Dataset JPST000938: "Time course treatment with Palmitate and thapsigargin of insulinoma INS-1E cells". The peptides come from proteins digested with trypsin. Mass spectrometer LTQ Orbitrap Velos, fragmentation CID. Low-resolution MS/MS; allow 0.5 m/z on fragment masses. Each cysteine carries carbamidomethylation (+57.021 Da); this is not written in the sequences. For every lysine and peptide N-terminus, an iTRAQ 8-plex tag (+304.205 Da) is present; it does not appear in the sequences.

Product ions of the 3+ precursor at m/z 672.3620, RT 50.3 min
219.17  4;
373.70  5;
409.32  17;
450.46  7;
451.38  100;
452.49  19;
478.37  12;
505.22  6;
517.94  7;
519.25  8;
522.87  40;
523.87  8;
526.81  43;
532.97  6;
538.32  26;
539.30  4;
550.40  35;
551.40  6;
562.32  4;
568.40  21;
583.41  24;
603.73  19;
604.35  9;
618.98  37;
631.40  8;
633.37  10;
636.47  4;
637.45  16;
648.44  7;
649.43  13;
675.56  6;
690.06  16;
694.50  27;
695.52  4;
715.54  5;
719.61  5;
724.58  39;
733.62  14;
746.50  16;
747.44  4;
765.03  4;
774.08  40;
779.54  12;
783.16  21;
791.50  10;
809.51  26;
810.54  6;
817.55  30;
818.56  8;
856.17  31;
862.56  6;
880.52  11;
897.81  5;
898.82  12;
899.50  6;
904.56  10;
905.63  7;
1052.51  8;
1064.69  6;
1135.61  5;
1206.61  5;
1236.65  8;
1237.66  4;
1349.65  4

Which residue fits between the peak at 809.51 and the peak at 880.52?
The step is 71.01; alanine (A) has residue mass 71.04 and matches it.

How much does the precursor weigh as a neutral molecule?
Evaluating 3 × (m/z − 1.00728) gives 2014.064 Da.

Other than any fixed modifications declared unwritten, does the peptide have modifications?
No.

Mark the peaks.
m/z 409.32: b5++
m/z 451.38: y1
m/z 452.49: y1 isotope
m/z 519.25: b2
m/z 532.97: b7++
m/z 550.40: y2
m/z 551.40: y2 isotope
m/z 568.40: b8++
m/z 603.73: b9++
m/z 633.37: b3
m/z 637.45: y3
m/z 690.06: b11++
m/z 694.50: y4
m/z 695.52: y4 isotope
m/z 724.58: b12-H2O++
m/z 733.62: b12++
m/z 746.50: b4
m/z 747.44: b4 isotope
m/z 774.08: b13-H2O++
m/z 783.16: b13++
m/z 791.50: y5-H2O
m/z 809.51: y5
m/z 810.54: y5 isotope
m/z 817.55: b5
m/z 818.56: b5 isotope
m/z 862.56: y6-H2O
m/z 880.52: y6
m/z 904.56: b6
m/z 905.63: b6 isotope
m/z 1064.69: b7
m/z 1135.61: b8
m/z 1206.61: b9

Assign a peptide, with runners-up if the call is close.
- DVNLASCAADGSVK (prob. 0.99)

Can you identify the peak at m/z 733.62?
What appears at m/z 733.62 is b12++, namely the first 12 residues (DVNLASCAADGS), charge 2+.

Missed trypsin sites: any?
No missed cleavages.